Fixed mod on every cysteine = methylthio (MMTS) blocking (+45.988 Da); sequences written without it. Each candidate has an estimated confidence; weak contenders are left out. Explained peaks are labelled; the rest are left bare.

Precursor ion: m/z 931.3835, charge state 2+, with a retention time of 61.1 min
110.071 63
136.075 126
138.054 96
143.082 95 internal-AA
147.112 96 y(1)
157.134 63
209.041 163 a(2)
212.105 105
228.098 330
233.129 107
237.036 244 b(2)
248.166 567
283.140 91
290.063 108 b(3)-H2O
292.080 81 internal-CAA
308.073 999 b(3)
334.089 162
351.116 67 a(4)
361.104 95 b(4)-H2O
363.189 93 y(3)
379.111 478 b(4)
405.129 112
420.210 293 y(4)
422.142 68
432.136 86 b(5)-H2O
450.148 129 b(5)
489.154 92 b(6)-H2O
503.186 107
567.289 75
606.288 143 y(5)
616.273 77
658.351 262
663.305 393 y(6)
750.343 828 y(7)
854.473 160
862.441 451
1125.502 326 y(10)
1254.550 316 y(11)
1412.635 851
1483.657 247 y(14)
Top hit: SCAAAGTECLISGWGN[Deamidated]TK
Match probability: 99%
Alternatives: none found
Mods: deamidation on N16
Mass error: +0.5 ppm
Backbone bonds with an ion: 12 of 17
Protein match: Trypsin (P00761)
Taxon: Sus scrofa
Measured neutral mass: 1860.752 Da
Order not fixed by the main ion series: S1-C2, G6-T7, C9-I11, N16-T17

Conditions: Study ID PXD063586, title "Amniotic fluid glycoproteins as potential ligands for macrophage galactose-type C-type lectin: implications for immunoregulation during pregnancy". Sample organism: Homo sapiens. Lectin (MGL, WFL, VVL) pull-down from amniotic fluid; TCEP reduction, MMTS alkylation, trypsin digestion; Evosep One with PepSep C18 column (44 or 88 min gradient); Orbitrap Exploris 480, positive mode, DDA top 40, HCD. The enzyme used for digestion was trypsin. The measurements were made on Orbitrap Exploris 480.